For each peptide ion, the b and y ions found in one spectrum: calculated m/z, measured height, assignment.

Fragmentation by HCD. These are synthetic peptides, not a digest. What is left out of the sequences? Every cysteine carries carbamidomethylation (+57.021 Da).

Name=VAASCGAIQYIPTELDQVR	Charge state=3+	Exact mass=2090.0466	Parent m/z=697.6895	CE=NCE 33
Peak m/z	relative abundance	assignment
171.113	7.0	b2
175.119	8.4	y1
242.150	11.7	b3
274.187	0.9	y2
329.182	0.8	b4
402.246	10.0	y3
479.254	8.9	y8++
489.213	2.1	b5
517.273	4.7	y4
546.234	1.7	b6
617.271	13.0	b7
630.357	8.1	y5
730.355	7.3	b8
759.400	8.1	y6
858.414	12.6	b9
860.447	11.9	y7
957.500	100.0	y8
1021.477	7.3	b10
1070.584	2.1	y9
1233.647	2.6	y10
1361.706	1.0	y11

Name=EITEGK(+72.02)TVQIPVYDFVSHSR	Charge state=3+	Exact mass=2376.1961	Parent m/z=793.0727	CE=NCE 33
Peak m/z	relative abundance	assignment
175.119	6.6	y1
243.134	6.7	b2
262.151	2.8	y2
344.182	2.9	b3
366.693	1.4	y6++
399.210	3.0	y3
486.242	10.6	y4
505.738	3.9	y8++
530.246	0.7	b5
555.272	1.5	y9++
585.310	6.1	y5
586.314	3.2	b10++
603.799	17.9	y10++
660.341	3.4	y11++
724.370	0.8	y12++
730.362	1.9	b6
732.379	16.8	y6
773.904	1.1	y13++
831.409	2.1	b7
847.406	11.5	y7
930.478	1.9	b8
1010.469	25.4	y8
1058.533	2.9	b18++
1058.536	2.9	b9
1109.537	8.2	y9
1171.620	0.9	b10
1206.590	100.0	y10
1319.674	8.6	y11
1447.733	7.5	y12
1546.801	1.8	y13
1647.849	2.1	y14

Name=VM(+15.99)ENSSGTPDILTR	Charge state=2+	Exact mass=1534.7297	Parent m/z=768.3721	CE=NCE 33
Peak m/z	relative abundance	assignment
175.119	21.0	y1
247.111	53.0	b2
276.167	15.0	y2
376.154	18.0	b3
389.251	30.0	y3
490.197	5.0	b4
502.335	66.0	y4
577.229	4.0	b5
617.362	5.0	y5
714.414	100.0	y6
718.838	5.0	y13++
815.462	20.0	y7
872.484	68.0	y8
959.516	69.0	y9
1046.548	61.0	y10
1160.591	47.0	y11
1289.633	83.0	y12